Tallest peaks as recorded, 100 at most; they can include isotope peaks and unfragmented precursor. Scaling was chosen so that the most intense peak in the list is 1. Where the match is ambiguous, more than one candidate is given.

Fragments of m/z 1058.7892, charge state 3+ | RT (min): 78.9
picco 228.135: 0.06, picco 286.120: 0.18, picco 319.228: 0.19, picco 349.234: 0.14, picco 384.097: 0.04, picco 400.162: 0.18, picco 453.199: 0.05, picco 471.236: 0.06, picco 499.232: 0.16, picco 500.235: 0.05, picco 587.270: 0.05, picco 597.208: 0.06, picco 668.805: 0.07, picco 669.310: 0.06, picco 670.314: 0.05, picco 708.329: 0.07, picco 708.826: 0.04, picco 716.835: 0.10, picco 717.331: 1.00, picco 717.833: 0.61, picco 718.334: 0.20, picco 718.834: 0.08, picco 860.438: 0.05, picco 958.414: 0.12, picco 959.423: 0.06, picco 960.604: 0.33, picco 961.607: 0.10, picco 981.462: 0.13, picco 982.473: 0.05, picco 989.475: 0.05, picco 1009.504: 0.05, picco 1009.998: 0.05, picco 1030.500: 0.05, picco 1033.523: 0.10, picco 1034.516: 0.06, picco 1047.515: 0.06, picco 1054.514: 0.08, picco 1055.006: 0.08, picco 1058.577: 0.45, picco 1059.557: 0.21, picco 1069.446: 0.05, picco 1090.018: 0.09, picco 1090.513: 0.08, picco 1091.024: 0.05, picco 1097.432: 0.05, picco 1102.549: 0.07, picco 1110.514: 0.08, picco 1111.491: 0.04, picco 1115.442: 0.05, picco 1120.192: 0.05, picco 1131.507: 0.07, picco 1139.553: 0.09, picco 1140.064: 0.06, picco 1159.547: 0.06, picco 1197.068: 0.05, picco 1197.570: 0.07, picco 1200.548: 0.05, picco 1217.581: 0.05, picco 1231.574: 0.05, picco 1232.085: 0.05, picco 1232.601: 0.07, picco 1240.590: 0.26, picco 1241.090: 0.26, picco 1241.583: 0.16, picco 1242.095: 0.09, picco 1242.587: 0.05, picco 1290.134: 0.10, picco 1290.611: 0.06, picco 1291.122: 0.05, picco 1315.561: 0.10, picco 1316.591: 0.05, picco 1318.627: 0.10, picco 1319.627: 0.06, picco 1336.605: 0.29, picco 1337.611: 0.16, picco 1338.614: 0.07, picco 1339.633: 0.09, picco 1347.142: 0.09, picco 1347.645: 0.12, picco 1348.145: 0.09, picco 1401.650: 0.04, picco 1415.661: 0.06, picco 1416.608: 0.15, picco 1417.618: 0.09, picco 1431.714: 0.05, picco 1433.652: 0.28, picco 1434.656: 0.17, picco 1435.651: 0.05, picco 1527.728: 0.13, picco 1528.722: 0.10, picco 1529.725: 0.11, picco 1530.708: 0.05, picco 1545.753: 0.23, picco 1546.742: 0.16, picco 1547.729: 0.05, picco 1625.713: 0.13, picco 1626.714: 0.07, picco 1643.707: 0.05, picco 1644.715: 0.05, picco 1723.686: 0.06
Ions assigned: 319.23 [y3 +PAK(+4.03)], 981.46 [y10], 1110.51 [y11 +E], 1336.61 [y13 +PE], 668.81 [y13^2+], 1433.65 [y14 +P], 717.33 [y14^2+], 1054.51 [y21^2+], 1090.02 [y22^2+ +A], 1139.55 [y23^2+ +V], 1197.07 [y24^2+ +D], 1240.59 [y25^2+ +S], 1290.13 [y26^2+ +V], 1347.14 [y27^2+ +N], 1097.43 [b20^2+], 1415.66 [y14-H2O], 1416.61 [y14-NH3], 708.33 [y14-H2O^2+], 1231.57 [y25-H2O^2+], 384.10 [b3-H3PO4], 597.21 [b5-H3PO4], 1131.51 [b10-H3PO4], 1643.71 [b16-H3PO4], 1723.69 [b16-H2O], 453.20 [int(PPEE)], 669.31 [y13^2+ isotope], 708.83 [y14-H2O^2+ isotope], 717.83 [y14^2+ isotope], 718.33 [y14^2+ 2nd isotope], 718.83 [y14^2+ 3rd isotope], 982.47 [y10 isotope], 1090.51 [y22^2+ isotope], 1091.02 [y22^2+ 2nd isotope], 1140.06 [y23^2+ isotope], 1197.57 [y24^2+ isotope], 1232.09 [y25-H2O^2+ isotope], 1241.09 [y25^2+ isotope], 1241.58 [y25^2+ 2nd isotope], 1242.10 [y25^2+ 3rd isotope], 1337.61 [y13 isotope], 1338.61 [y13 2nd isotope], 1347.65 [y27^2+ isotope], 1348.15 [y27^2+ 2nd isotope], 1417.62 [y14-NH3 isotope], 1434.66 [y14 isotope], 1435.65 [y14 2nd isotope], 1644.72 [b16-H3PO4 isotope]
Potential peptides: {"S(+79.97)S(+79.97)FNVSDVAR(+6.02)PEAAGSPPEEGGC(+57.02)TEGTPAK(+4.03)": 0.99}
Modifications: phosphorylation on S1, phosphorylation on S2, a heavy SILAC label on R10, carbamidomethylation on C23 and a SILAC label on K30
Formula: C118[13C]6H192[2H]4N36O55P2S
Monoisotopic mass: 3173.3295 Da
Cleavages seen: 12 of 29
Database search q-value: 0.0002
Protein: Rho GTPase-activating protein 45 (ARHGAP45, Q92619)
Protein's organism: Homo sapiens
Precursor neutral mass: 3173.346 Da
Residues the ladder does not order: S1-F3, R10-S16, P18-E19, G21-T27, P28-K30

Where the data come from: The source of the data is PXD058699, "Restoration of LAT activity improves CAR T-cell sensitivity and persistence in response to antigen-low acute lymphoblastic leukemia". organism=Homo sapiens. The sample: strain: Jurkat (CD22BBz CAR clone) co-incubated with NALM6; material: cells; time: 15 min co-incubation; extract: phosphopeptides (TiO2 and Fe-NTA enrichment); fraction: high pH fraction 11. Enzyme: trypsin. Fragmentation: HCD; instrument: Q Exactive HF-X.